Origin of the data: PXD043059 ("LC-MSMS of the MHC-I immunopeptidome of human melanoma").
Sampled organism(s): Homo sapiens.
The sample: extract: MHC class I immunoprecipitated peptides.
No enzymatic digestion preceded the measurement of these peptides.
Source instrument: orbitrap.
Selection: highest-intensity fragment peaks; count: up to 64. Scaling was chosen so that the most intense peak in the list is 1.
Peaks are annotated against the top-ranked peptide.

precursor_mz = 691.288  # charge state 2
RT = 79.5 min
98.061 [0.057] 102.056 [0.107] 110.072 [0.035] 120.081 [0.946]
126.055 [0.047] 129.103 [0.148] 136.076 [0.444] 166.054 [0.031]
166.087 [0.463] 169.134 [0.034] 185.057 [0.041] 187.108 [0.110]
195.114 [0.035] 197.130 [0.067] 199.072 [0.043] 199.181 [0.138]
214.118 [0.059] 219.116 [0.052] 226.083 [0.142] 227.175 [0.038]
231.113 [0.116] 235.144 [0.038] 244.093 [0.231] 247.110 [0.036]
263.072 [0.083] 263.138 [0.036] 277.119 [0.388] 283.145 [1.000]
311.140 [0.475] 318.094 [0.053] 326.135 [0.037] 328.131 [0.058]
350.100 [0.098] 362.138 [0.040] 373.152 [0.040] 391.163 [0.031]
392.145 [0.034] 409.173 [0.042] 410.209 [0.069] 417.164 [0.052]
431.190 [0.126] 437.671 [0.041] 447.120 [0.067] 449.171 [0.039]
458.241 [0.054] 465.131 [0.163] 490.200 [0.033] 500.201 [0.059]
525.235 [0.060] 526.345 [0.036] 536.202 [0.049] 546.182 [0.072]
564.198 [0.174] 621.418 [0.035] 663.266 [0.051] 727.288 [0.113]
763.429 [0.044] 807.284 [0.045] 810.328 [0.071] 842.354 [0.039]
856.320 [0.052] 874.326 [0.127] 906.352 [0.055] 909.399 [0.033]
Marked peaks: y(1) +F = 166.09, y(3) +NE = 409.17, b(2) +FY = 311.14, b(3) +V = 410.21, b(4) +D = 525.24, b(7) +SDM[Oxidation] = 874.33, y(2)-H2O = 277.12, y(3)-H2O = 391.16, y(3)-NH3 = 392.15, b(7)-CH4SO = 810.33, b(7)-H2O = 856.32, b(8)-CH4SO = 909.40, a(2) = 283.15, int VN = 214.12, int M[Oxidation]V-CO = 219.12, int NE-H2O = 226.08, int YV-CO = 235.14, int NE = 244.09, int M[Oxidation]V = 247.11, int DM[Oxidation] = 263.07, int YV = 263.14, int DSD = 318.09, int SDM[Oxidation] = 350.10, int DM[Oxidation]V = 362.14, int VDSD = 417.16, int SDM[Oxidation]V = 449.17, int DSDM[Oxidation] = 465.13, int M[Oxidation]VNE = 490.20, Imm-E = 102.06, Imm-F = 120.08, Imm-Y = 136.08
Peptide matches: {"FYVDSDM[Oxidation]VNEF": "firm"}
Modifications: oxidation on M7; Elemental formula: C62H84N12O22S; Theoretical neutral mass: 1380.5544 Da; Matched intensity: 72%; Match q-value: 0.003; Species: Homo sapiens